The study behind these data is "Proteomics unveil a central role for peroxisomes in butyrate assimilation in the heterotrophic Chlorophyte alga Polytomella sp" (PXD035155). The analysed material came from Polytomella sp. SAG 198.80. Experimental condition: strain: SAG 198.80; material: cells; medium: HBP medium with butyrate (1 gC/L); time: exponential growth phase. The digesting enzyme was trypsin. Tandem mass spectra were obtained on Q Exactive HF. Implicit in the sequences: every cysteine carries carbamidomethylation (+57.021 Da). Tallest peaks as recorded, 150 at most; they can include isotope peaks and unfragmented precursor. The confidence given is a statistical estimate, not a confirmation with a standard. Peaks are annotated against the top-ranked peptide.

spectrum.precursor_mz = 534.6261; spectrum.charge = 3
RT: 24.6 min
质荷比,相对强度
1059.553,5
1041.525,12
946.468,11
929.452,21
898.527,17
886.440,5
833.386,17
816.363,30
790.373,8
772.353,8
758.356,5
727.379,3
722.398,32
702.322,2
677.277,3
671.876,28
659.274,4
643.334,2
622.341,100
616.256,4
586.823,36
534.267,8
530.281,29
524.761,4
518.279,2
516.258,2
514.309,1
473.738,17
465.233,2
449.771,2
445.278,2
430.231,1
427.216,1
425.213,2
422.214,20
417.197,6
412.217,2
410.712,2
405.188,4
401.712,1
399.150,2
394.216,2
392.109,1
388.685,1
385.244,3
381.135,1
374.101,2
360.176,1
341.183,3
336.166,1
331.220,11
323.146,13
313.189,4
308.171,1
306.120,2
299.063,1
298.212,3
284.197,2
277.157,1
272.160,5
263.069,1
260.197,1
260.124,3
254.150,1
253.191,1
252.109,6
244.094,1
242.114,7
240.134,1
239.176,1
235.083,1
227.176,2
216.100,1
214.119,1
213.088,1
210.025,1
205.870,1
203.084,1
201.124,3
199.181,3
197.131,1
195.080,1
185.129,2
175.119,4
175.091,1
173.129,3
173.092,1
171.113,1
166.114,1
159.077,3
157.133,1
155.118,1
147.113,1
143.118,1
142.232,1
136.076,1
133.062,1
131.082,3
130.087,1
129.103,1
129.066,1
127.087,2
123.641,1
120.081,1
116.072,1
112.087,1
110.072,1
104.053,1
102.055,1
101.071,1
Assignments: [(175.119, "y1"), (331.220, "y2"), (166.114, "y2++"), (360.176, "y6++"), (388.685, "y7++"), (833.386, "y8"), (417.197, "y8++"), (946.468, "y9"), (473.738, "y9++"), (1059.553, "y10"), (530.281, "y10++"), (586.823, "y11++"), (622.341, "y12++"), (671.876, "y13++"), (722.398, "y14++"), (159.077, "b2"), (260.124, "b3"), (430.231, "b5"), (702.322, "y6-NH3"), (758.356, "y7-H2O"), (816.363, "y8-NH3"), (929.452, "y9-NH3"), (242.114, "b3-H2O"), (341.183, "b4-H2O"), (412.217, "b5-H2O"), (131.082, "a2"), (143.118, "int(VA-CO)"), (157.133, "int(AI-CO)"), (171.113, "int(VA)"), (173.092, "int(AT)"), (173.129, "int(TV-CO)"), (185.129, "int(AI)"), (199.181, "int(II-CO)"), (201.124, "int(TV)"), (227.176, "int(II)"), (244.094, "int(GGE)"), (254.150, "int(ATV-H2O)"), (272.160, "int(ATV)"), (284.197, "int(VAI)"), (298.212, "int(AII)"), (385.244, "int(TVAI)"), (102.055, "Imm-E"), (112.087, "Imm-R-NH3")]
Peptide candidates:
1) SATVAIILGGGESDRR	high
Molecular formula: C66H116N22O24
Error: +2.0 ppm
Share of listed intensity explained: 70%
Cleavages seen: 11 of 15
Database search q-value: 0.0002
Precursor neutral mass: 1600.856 Da